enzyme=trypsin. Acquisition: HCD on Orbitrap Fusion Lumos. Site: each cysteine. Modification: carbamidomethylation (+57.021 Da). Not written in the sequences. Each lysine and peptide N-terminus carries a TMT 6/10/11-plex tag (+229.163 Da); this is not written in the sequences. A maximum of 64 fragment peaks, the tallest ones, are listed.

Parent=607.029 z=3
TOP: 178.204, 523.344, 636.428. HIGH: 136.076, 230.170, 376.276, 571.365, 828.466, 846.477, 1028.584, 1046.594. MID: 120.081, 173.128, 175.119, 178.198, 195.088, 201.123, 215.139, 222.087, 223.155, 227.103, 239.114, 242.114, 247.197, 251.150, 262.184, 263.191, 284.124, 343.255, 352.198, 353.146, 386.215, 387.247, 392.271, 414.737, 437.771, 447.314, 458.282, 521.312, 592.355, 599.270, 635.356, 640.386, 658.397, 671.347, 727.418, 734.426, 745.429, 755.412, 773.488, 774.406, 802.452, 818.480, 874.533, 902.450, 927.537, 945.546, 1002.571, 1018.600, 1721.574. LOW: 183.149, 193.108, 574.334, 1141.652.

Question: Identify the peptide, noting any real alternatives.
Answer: LLDSSTVTHLFK 0.99

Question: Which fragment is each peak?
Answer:
m/z 120.081: imm F
m/z 173.128: internal TV-CO
m/z 201.123: internal TV
m/z 223.155: internal HL-CO
m/z 230.170: whole tag
m/z 239.114: internal TH
m/z 251.150: internal HL
m/z 343.255: b1
m/z 352.198: internal THL
m/z 376.276: y1
m/z 387.247: y4++
m/z 437.771: y5++
m/z 523.344: y2
m/z 571.365: b3
m/z 636.428: y3
m/z 640.386: b4-H2O
m/z 658.397: b4
m/z 727.418: b5-H2O
m/z 745.429: b5
m/z 773.488: y4
m/z 818.480: a6
m/z 828.466: b6-H2O
m/z 846.477: b6
m/z 874.533: y5
m/z 927.537: b7-H2O
m/z 945.546: b7
m/z 1018.600: a8
m/z 1028.584: b8-H2O
m/z 1046.594: b8